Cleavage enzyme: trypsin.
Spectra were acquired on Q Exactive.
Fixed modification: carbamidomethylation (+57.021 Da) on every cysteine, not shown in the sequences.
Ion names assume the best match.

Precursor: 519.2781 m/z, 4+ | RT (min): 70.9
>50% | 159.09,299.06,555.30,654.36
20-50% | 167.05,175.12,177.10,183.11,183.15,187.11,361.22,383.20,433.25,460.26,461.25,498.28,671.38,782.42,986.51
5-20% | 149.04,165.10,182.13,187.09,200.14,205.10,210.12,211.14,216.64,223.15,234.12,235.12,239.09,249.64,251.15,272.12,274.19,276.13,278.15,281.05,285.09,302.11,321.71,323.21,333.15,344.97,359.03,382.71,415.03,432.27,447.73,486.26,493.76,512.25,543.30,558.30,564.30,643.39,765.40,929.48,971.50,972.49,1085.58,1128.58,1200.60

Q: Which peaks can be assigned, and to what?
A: 175.12 = y1 +R, 274.19 = y2 +V, 361.22 = y3 +S, 498.28 = y4 +H, 249.64 = y4^2, 555.30 = y5 +G, 278.15 = y5^2, 654.36 = y6 +V, 782.42 = y7 +Q, 929.48 = y8 +F, 986.51 = y9 +G, 493.76 = y9^2, 1085.58 = y10 +V, 543.30 = y10^2, 1200.60 = y11 +D, 765.40 = y7-NH3, 382.71 = y7-H2O^2, 383.20 = y7-NH3^2, 210.12 = b2-H2O, 323.21 = b3-H2O, 460.26 = b4-H2O, 461.25 = b4-NH3, 558.30 = b5-NH3, 671.38 = b6-NH3, 971.50 = b8-H2O, 972.49 = b8-NH3, 486.26 = b8-H2O^2, 1128.58 = b10-NH3, 564.30 = b10-H2O^2, 200.14 = a2, 177.10 = internal GF-CO, 183.15 = internal PL-CO, 187.11 = internal SV, 205.10 = internal GF, 211.14 = internal PL, 223.15 = internal LH-CO, 235.12 = internal HP, 251.15 = internal LH, 272.12 = internal DVG, 276.13 = internal FQ, 302.11 = internal WD, 333.15 = internal GFQ, 512.25 = internal PLWD, 159.09 = imm W

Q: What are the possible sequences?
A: QVLHPLWDVGFQVGHSVR
Probability correct: 99%

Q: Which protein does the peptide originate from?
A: Bifunctional uridylyltransferase/uridylyl-removing enzyme (glnD, A0A0K2GAR8), residues 115 to 132.

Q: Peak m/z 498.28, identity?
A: m/z: 498.28 | Ion: y4 | Description: the last 4 residues (HSVR), charge 1+

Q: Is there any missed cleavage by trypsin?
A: Zero.

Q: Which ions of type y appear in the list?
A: y1, y2, y3, y4, y5, y6, y7, y8, y9, y10 and y11.